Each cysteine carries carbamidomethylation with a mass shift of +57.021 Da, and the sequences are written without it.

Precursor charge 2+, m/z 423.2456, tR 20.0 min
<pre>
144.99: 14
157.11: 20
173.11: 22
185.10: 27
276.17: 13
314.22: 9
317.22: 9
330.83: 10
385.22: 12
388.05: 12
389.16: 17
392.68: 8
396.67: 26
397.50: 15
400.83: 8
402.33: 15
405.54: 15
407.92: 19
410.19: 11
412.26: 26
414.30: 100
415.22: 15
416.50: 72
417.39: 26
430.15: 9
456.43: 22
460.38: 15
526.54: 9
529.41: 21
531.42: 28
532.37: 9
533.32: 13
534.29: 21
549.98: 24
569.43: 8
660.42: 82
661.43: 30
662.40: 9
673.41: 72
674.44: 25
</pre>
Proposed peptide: TAGSLGAIR 0.90
Molecular formula: C35H64N12O12; Theoretical neutral mass: 844.4767 Da; Mass error: -0.0 ppm; Intensity explained: 45%; Measured neutral mass: 844.477 Da; Residues whose order the peaks leave open: T1-A2, G3-S4, G6-R9
What each peak is: 144.99 = a2 | 157.11 = y1-H2O | 173.11 = b2 | 317.22 = b4 | 412.26 = b5-H2O | 414.30 = parent-H2O++ | 416.50 = y4 | 417.39 = y4 iso1 | 430.15 = b5 | 529.41 = y5 | 673.41 = y7 | 674.44 = y7 iso1

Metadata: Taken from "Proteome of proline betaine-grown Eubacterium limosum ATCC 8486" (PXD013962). The sample was sourced from Eubacterium limosum. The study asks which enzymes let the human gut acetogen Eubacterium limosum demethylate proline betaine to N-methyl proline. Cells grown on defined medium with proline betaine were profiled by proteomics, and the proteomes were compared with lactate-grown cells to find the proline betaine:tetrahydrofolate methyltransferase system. Experimental condition: strain: ATCC 8486; material: cells; medium: defined medium with 50 mM proline betaine; treatment: growth substrate proline betaine. Cleaved with trypsin. Instrument: Orbitrap Fusion. Fragments were measured at unit resolution, so match them within 0.5 m/z.